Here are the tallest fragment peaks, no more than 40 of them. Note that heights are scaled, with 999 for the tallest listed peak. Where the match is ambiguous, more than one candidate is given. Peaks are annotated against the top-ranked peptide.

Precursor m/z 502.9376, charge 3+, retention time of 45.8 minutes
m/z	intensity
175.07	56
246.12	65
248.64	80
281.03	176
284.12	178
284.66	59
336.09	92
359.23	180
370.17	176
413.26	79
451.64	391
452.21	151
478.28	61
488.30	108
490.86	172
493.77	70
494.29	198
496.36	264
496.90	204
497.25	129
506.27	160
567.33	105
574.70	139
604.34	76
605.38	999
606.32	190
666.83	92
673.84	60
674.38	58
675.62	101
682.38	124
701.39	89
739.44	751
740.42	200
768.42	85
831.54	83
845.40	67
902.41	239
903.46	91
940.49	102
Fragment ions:
- y1+ +R, 175.07
- y2+ +A, 246.12
- y3+ +L, 359.23
- y4+ +H, 496.36
- y4++, 248.64
- y5+ +A, 567.33
- y5++, 284.12
- y6+ +D, 682.38
- y7+ +G, 739.44
- y7++, 370.17
- y8+ +Y, 902.41
- y8++, 451.64
- b2+ +(tmtpro)-SN, 506.27
- b3+ +V, 605.38
- b4+ +Y, 768.42
- b5++ +G, 413.26
- b6+ +D, 940.49
- b8++ +AH, 574.70
- b10++ +LA, 666.83
- b2-H2O+, 488.30
- precursor-H2O+++, 496.90
- b3+ iso1, 606.32
- y7+ iso1, 740.42
- y8+ iso1, 903.46
Putative peptide: (tmtpro)-SNVYGDAHLAR (0.99)
PTMs: a TMTpro tag on the N-terminus
Chemical formula: C59[13C]7H104N18[15N]2O20
Calculated monoisotopic mass: 1505.7911 Da
Mass error: -0.1 ppm
Intensity explained: 76%
Source protein: Putative MerR-family transcriptional regulator (KY5_3995, A0A291QC25)
Location: 48-58
Measured neutral mass: 1505.791 Da
Order not shown by the fragments: S1-N2

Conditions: Species sampled: Streptomyces formicae. Sample conditions: material: whole-cell biomass; medium: SFM agar; time: 5 days growth. Peptides were produced with trypsin as the protease. Fragment spectra were generated by CID and measured on Orbitrap Eclipse. MS2 resolution: low (0.5 m/z tolerance).